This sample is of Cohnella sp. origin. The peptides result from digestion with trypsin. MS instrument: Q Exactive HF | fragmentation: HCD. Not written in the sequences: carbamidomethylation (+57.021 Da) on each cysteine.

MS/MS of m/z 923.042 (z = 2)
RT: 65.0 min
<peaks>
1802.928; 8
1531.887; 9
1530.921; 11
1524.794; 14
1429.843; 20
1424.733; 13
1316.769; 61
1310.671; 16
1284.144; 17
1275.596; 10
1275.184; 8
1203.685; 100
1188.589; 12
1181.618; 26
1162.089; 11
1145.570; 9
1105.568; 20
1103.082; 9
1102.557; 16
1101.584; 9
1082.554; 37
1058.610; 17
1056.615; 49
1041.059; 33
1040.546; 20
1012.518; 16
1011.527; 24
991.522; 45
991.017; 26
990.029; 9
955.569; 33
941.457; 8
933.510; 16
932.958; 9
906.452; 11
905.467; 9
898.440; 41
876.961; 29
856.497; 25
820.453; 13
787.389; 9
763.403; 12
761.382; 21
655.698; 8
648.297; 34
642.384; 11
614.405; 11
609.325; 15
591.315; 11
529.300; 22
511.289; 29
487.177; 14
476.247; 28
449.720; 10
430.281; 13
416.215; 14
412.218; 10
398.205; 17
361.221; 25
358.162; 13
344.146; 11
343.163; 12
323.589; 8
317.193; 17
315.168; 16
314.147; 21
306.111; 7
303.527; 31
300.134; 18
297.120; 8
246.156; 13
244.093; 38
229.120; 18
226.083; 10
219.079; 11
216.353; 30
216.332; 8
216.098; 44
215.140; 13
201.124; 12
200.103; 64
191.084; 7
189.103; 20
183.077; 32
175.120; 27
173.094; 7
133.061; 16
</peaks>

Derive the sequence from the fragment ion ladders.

Precursor m/z 923.042 at 2+ works out to 1844.069 Da neutral mass.

y series, read from the C-terminus, starting from water plus a proton (19.018):
y1 175.120: +156.102 = R
y2 246.156: +71.036 = A
y3 317.193: +71.037 = A
y4 430.281: +113.088 = L/I
y6 614.405: +184.124 = possibly A + L/I
y8 856.497: +242.092 = possibly N + Q
y9 955.569: +99.072 = V
y10 1056.615: +101.046 = T
y11 1203.685: +147.070 = F
y12 1316.769: +113.084 = L/I
y13 1429.843: +113.074 = L/I
Remainder from the last y ion to MH+: 415.23 = residues left unassigned

b series (read from the N-terminus; start 1.007, a proton):
b2 216.098: +215.091 = possibly N + T, or Q + S
b3 315.168: +99.070 = V
b4 416.215: +101.047 = T
b5 529.300: +113.085 = L/I
b6 642.384: +113.084 = L/I

What the steps support is {215.091}VTLLFTV{242.092}{184.124}LAAR; they leave the rest open. L = Leu or Ile.

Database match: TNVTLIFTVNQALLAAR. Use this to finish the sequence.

215.091 Da is TN, whose residues add up to 215.091.
242.092 Da is NQ, whose residues add up to 242.102.
184.124 Da is AL, whose residues add up to 184.121.
The peptide's calculated mass is 1844.052 Da.

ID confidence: secure
Fragment annotation: 175.120 -> y1; 246.156 -> y2; 317.193 -> y3; 430.281 -> y4; 614.405 -> y6; 856.497 -> y8; 955.569 -> y9; 1056.615 -> y10; 1203.685 -> y11; 1316.769 -> y12; 1429.843 -> y13; 1530.921 -> y14; 216.098 -> b2; 315.168 -> b3; 416.215 -> b4; 529.300 -> b5; 642.384 -> b6; 398.205 -> b4-H2O; 511.289 -> b5-H2O; 314.147 -> internal NQA